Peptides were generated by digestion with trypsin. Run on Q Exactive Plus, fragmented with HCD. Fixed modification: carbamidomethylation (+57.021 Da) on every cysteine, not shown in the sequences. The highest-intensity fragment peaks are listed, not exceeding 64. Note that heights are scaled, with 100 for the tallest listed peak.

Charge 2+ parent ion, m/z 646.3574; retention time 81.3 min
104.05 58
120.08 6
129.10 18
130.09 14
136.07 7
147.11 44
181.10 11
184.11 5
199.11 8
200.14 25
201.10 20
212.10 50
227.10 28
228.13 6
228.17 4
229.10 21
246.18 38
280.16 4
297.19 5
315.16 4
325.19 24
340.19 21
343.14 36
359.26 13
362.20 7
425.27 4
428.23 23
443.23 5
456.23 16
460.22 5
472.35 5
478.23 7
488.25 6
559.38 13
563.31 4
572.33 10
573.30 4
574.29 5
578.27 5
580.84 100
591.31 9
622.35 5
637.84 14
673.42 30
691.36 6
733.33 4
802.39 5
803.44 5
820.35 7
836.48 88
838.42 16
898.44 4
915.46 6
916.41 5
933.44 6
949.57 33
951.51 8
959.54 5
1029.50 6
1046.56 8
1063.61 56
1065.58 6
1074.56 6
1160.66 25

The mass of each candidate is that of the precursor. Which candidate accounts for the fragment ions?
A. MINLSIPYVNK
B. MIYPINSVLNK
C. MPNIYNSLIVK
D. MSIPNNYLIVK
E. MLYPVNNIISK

C, i.e. MPNIYNSLIVK. Matched b and y ions: 3 for A, 3 for B, 17 for C, 8 for D and 3 for E.

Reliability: 0.99
Labelled peaks:
y1 147.11
y2 246.18
y3 359.26
y4 472.35
y5 559.38
y6 673.42
y7 836.48
y8 949.57
y9 1063.61
y10 1160.66
y10++ 580.84
b2 229.10
b3 343.14
b4 456.23
b6 733.33
b7 820.35
b8 933.44
y1-H2O 129.10
y1-NH3 130.09
y2-H2O 228.17
y10-NH3++ 572.33
b8-NH3 916.41
b9-NH3 1029.50
a2 201.10
a4 428.23
prec-NH3++ 637.84
int(PN-CO) 184.11
int(NI-CO) 200.14
int(PN) 212.10
int(NI) 228.13
int(NSL) 315.16
int(PNI) 325.19
int(IYNS) 478.23
int(PNIY) 488.25
Imm-M 104.05
Imm-Y 136.07